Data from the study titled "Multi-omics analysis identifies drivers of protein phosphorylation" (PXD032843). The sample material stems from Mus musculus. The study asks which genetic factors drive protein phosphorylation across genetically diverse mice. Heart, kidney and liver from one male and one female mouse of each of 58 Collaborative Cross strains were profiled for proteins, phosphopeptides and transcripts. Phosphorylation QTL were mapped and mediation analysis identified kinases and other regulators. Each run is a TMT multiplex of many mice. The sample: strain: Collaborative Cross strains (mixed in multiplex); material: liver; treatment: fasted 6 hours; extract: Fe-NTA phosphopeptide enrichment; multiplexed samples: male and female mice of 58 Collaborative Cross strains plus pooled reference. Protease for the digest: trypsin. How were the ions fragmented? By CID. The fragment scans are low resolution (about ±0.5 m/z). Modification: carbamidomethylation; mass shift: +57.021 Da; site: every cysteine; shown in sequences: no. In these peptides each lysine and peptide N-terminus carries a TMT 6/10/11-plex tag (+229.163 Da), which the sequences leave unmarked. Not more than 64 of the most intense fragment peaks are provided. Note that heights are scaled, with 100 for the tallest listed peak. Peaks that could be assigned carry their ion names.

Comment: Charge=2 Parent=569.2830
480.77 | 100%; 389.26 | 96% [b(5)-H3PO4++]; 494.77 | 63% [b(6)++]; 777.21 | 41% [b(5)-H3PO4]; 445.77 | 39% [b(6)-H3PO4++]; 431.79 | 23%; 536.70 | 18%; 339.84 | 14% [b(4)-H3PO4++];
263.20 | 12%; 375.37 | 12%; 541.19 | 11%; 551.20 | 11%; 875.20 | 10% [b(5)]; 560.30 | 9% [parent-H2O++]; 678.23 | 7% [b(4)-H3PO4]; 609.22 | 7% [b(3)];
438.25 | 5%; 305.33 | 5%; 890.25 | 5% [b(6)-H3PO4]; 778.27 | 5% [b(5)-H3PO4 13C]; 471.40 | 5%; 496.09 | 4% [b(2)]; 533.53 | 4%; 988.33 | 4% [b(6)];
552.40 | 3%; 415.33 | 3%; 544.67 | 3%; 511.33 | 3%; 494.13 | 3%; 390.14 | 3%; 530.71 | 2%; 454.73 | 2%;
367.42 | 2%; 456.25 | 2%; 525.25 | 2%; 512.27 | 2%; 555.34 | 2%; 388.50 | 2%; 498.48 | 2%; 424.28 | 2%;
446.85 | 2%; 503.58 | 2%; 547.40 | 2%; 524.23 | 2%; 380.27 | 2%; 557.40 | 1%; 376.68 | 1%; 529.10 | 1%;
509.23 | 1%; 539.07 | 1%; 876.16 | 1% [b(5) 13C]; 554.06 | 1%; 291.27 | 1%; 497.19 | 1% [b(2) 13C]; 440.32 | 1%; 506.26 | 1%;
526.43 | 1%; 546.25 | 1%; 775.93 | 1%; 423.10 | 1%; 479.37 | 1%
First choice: HELS[+79.9663]VIM [50%]; or HELS[+79.9663]VLM [50%]
The I/L forms fit the peaks equally well.